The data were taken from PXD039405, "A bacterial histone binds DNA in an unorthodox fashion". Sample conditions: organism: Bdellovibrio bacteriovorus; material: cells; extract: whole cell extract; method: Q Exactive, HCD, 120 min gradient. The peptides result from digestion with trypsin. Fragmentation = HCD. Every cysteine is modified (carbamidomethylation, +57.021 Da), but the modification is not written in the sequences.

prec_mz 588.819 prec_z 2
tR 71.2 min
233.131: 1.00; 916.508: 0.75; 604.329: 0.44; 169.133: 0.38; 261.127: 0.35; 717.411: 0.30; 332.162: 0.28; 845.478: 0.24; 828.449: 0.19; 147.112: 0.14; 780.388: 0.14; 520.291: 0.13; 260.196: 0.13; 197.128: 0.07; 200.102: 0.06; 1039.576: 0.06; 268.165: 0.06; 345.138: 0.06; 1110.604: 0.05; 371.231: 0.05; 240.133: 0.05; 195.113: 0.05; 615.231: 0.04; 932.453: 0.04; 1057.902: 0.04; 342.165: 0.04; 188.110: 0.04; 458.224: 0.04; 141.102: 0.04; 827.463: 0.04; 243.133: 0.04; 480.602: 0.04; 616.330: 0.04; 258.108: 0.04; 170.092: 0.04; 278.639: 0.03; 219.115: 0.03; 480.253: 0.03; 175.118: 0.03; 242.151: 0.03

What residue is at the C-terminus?
K, lysine.

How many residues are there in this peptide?
Residues: 10.

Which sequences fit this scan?
M[+15.9949]IAQISQELK 99%

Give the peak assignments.
147.112 y1+, 197.128 b2-CH4SO+, 200.102 int(AQ), 233.131 a2+, 242.151 int(QI), 243.133 int(EL), 258.108 int(QE), 260.196 y2+, 261.127 b2+, 268.165 b3-CH4SO+, 332.162 b3+, 345.138 int(SQE), 371.231 y3-H2O+, 458.224 int(ISQE), 604.329 y5+, 717.411 y6+, 827.463 y7-H2O+, 828.449 y7-NH3+, 845.478 y7+, 916.508 y8+

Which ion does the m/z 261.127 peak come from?
The peak at m/z 261.127 is b2+: the first 2 residues (MI), charge 1+.

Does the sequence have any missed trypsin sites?
None were missed.